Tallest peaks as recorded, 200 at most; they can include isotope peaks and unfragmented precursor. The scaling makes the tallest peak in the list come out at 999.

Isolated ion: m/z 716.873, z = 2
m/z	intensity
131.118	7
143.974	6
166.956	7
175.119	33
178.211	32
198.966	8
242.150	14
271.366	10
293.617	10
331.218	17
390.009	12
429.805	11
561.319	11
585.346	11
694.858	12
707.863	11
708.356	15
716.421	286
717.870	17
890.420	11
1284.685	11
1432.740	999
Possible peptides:
1. LQTSLAEETERR, very likely
Mods: none
Monoisotopic mass: 1431.7318 Da
Share of listed intensity explained: 72%
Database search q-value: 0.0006
Species: Trichoplusia ni
Fragment assignments: {"175.119": "y1", "331.218": "y2", "561.319": "y4", "890.420": "y7", "242.150": "b2", "707.863": "prec-H2O++", "708.356": "prec-NH3++", "1432.740": "prec"}

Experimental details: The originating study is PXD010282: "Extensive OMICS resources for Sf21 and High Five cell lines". The study covers Spodoptera frugiperda and Trichoplusia ni. Sample details: strain: High Five; material: cells; extract: tryptic peptides, high pH reversed-phase prefractionated; method: MaxQuant Andromeda peak list, HCD FTMS. The proteins had been digested by trypsin. Processing: isotope clusters collapsed and converted to charge 1; other peaks left as measured.